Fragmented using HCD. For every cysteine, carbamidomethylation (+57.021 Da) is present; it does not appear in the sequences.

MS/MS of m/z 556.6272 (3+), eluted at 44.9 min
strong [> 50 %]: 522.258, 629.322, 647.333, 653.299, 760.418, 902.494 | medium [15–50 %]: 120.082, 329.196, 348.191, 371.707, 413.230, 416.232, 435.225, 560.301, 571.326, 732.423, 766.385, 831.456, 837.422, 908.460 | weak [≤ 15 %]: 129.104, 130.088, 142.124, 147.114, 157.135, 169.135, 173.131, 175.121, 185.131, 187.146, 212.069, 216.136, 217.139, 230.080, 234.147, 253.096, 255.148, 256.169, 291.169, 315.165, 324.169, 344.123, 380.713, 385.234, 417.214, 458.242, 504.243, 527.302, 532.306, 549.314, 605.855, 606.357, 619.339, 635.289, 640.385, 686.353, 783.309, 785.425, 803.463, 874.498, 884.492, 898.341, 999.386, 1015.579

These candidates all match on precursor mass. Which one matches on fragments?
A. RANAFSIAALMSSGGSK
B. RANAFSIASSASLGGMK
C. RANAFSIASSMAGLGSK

Candidate A, RANAFSIAALMSSGGSK.

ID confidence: high, 99%
Fragment ions:
120.082	imm. F
129.104	y1-H2O+
130.088	y1-NH3+
147.114	y1+
157.135	internal-IA-CO
185.131	internal-IA
216.136	y2-H2O+
234.147	y2+
256.169	internal-IAA
291.169	y3+
315.165	b6-H2O++
324.169	b6++
348.191	y4+
371.707	b7-H2O++
380.713	b7++
385.234	a4+
413.230	b4+
416.232	b8++
417.214	y5-H2O+
435.225	y5+
504.243	y6-H2O+
522.258	y6+
532.306	a5+
560.301	b5+
619.339	a6+
629.322	b6-H2O+
635.289	y7-H2O+
647.333	b6+
653.299	y7+
732.423	a7+
760.418	b7+
766.385	y8+
803.463	a8+
831.456	b8+
837.422	y9+
874.498	a9+
884.492	b9-H2O+
902.494	b9+
908.460	y10+
1015.579	b10+